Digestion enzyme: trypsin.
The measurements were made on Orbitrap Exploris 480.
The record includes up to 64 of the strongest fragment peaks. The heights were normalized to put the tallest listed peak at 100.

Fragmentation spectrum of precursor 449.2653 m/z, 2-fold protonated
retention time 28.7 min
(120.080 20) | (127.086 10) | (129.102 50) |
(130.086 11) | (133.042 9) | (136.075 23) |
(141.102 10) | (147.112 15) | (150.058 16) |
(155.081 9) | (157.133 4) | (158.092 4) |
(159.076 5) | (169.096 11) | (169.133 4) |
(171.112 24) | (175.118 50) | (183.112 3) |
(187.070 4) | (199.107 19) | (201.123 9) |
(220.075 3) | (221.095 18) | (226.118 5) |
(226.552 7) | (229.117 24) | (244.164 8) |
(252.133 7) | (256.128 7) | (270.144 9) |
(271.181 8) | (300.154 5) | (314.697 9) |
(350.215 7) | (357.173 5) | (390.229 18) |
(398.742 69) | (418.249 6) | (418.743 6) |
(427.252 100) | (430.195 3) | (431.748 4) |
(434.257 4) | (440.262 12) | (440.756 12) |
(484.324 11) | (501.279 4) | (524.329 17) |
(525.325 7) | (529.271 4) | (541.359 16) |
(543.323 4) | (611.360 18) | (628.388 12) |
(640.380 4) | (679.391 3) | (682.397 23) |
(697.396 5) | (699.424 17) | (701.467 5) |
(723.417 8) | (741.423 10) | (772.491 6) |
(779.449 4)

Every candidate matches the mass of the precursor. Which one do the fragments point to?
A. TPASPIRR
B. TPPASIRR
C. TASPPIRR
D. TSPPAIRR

Chosen: A (TPASPIRR). For the b and y ions, the match counts are 12 for A, 6 for B, 6 for C and 3 for D.

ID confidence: very high
Labelled peaks: int PA-CO = 141.102, y1-NH3+ = 158.092, int AS = 159.076, int PA = 169.096, a2+ = 171.112, y1+ = 175.118, b2+ = 199.107, b3-H2O+ = 252.133, int PAS = 256.128, b3+ = 270.144, y4++ = 271.181, y5++ = 314.697, y6++ = 350.215, b4+ = 357.173, y7-NH3++ = 390.229, y7++ = 398.742, parent-H2O++ = 440.262, parent-NH3++ = 440.756, y4-NH3+ = 524.329, y4+ = 541.359, y5-NH3+ = 611.360, y5+ = 628.388, y6-NH3+ = 682.397, y6+ = 699.424, b7+ = 723.417, y7-NH3+ = 779.449